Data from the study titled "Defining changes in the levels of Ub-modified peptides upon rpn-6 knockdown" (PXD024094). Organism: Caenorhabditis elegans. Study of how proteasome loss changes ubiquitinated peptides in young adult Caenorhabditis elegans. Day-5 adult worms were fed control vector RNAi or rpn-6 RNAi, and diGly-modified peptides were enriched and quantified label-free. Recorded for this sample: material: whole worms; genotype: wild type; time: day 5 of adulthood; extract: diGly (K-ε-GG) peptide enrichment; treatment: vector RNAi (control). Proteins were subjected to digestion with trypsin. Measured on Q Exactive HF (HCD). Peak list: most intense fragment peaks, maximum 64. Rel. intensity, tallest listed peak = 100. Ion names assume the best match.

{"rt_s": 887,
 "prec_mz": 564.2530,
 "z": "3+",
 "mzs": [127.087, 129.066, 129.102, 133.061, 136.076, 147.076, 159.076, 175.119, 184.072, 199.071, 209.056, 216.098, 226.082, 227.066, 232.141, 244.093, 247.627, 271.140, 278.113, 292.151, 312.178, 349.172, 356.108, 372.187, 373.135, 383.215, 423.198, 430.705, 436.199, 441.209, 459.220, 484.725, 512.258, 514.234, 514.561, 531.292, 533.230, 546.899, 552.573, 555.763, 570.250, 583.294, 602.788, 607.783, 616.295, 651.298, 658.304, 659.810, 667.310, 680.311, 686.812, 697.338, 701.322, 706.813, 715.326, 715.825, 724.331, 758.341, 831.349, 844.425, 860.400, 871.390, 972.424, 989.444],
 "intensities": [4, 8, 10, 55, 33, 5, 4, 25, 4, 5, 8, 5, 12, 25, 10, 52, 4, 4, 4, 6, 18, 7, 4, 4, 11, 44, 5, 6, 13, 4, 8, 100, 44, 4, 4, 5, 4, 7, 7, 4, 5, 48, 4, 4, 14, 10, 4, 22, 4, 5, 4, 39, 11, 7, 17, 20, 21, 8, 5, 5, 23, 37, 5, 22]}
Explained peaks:
y1 175.12
y2 312.18
y3 383.22
y4 512.26
y5 583.29
y5(2+) 292.15
y6 697.34
y6(2+) 349.17
y7 860.40
y7(2+) 430.71
y8 989.44
y9(2+) 616.30
y10(2+) 659.81
y11(2+) 724.33
b2 244.09
b3 373.14
b6 831.35
y4-H2O(2+) 247.63
y6-NH3 680.31
y8-NH3 972.42
y9-NH3(2+) 607.78
y10-NH3(2+) 651.30
y11-H2O(2+) 715.33
y11-NH3(2+) 715.83
b2-H2O 226.08
b2-NH3 227.07
b3-NH3 356.11
a2 216.10
YN internal 278.11
K(gg)E internal 372.19
ESK(gg)-H2O internal 441.21
ESK(gg) internal 459.22
Imm-Y 136.08
Likeliest peptide: DQESK(gg)EYNAEAHR
How sure: confident
Precursor mass error: +1.7 ppm
Share of listed intensity explained: 61%
Bonds covered: 11 of 12
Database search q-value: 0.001
Taxon: Caenorhabditis elegans
Neutral mass: 1689.737 Da
Peptide ends: one end was not made by the enzyme
Stretches of unproven order: D1-Q2